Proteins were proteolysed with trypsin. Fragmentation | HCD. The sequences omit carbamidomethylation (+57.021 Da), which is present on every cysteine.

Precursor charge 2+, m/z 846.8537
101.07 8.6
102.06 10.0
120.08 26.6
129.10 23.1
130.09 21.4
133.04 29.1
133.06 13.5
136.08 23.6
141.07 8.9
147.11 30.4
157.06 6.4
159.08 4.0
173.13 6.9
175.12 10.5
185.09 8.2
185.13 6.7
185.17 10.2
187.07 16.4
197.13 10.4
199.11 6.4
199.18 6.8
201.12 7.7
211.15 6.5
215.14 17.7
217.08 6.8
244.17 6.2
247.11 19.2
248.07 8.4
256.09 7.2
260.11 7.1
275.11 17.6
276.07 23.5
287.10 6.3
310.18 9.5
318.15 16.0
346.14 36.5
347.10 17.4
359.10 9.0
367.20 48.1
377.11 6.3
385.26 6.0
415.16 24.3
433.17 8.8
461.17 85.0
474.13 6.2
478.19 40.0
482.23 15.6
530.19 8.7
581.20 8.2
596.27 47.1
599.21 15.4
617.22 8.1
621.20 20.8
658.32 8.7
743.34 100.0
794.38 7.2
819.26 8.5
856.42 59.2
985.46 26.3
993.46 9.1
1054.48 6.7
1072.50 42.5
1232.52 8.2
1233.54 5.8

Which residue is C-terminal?
K (lysine).

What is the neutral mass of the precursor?
It comes to 1691.693 Da, via (m/z − 1.00728) × 2.

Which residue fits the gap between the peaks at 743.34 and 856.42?
Gap 113.08: leucine or isoleucine (L/I), residue mass 113.08.

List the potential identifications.
(pyro)-QYADCSEIFNDGYK, secure

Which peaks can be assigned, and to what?
147.11 -> y1 | 310.18 -> y2 | 367.20 -> y3 | 482.23 -> y4 | 596.27 -> y5 | 743.34 -> y6 | 856.42 -> y7 | 985.46 -> y8 | 1072.50 -> y9 | 275.11 -> b2 | 346.14 -> b3 | 461.17 -> b4 | 621.20 -> b5 | 129.10 -> y1-H2O | 130.09 -> y1-NH3 | 1054.48 -> y9-H2O | 819.26 -> b7-H2O | 247.11 -> a2 | 318.15 -> a3 | 433.17 -> a4 | 159.08 -> internal-AD-CO | 187.07 -> internal-AD | 217.08 -> internal-SE | 248.07 -> internal-CS | 276.07 -> internal-DC | 287.10 -> internal-NDG | 347.10 -> internal-ADC | 359.10 -> internal-CSE-H2O | 377.11 -> internal-CSE | 101.07 -> imm. Q | 102.06 -> imm. E | 120.08 -> imm. F | 133.04 -> imm. C(cam) | 136.08 -> imm. Y